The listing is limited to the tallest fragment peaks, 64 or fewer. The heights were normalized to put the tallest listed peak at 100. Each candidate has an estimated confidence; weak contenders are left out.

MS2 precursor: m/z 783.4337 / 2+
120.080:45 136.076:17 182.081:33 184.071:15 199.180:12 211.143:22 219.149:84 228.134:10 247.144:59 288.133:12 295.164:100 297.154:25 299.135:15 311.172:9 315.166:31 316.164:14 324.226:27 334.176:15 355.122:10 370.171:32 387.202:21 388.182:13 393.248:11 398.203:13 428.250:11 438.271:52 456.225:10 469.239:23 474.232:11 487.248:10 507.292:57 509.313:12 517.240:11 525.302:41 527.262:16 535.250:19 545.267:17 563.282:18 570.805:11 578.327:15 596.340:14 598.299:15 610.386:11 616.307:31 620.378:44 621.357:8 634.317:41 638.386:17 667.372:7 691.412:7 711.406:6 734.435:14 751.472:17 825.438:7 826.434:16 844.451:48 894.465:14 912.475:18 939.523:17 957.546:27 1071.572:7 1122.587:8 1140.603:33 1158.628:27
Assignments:
| m/z | ion |
|---|---|
| 182.081 | y1+ +Y |
| 295.164 | y2+ +I |
| 247.144 | b2+ +VF |
| 334.176 | b3+ +S |
| 563.282 | b6+ +ASA |
| 634.317 | b7+ +A |
| 844.451 | b9+ +PL |
| 957.546 | b10+ +L |
| 1071.572 | b11+ +N |
| 316.164 | b3-H2O+ |
| 387.202 | b4-H2O+ |
| 474.232 | b5-H2O+ |
| 545.267 | b6-H2O+ |
| 616.307 | b7-H2O+ |
| 939.523 | b10-H2O+ |
| 1140.603 | b12-H2O+ |
| 219.149 | a2+ |
| 211.143 | int(PL) |
| 228.134 | int(LN) |
| 297.154 | int(LNS-H2O) |
| 315.166 | int(LNS) |
| 324.226 | int(PLL) |
| 428.250 | int(LLNS) |
| 438.271 | int(PLLN) |
| 525.302 | int(PLLNS) |
| 638.386 | int(PLLNSI) |
| 120.080 | immonium F |
| 136.076 | immonium Y |
Sequence: VFSASAAPLLNSIIY
Certainty: 99%
Not ruled out: none found
Elemental formula: C74H116N16O21; Theoretical neutral mass: 1564.8501 Da; Error: +1.8 ppm; Explained intensity: 61%; Protein match: Uncharacterized protein (SMACR_02840, A0A8S8ZV32); Position in protein: 492-506; Neutral mass: 1564.853 Da

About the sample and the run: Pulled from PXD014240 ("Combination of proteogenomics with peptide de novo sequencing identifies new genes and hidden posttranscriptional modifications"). The biological source of the sample is Sordaria macrospora. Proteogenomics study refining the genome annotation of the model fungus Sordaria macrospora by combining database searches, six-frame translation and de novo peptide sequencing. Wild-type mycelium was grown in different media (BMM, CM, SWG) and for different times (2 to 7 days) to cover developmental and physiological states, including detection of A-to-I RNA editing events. Conditions of this sample: strain: R19027 (wild type); genotype: wild type; genome: PRJNA391581; material: mycelium; time: 7 days; medium: BMM liquid medium; method: trypsin digestion, pH 8. The digesting enzyme was trypsin.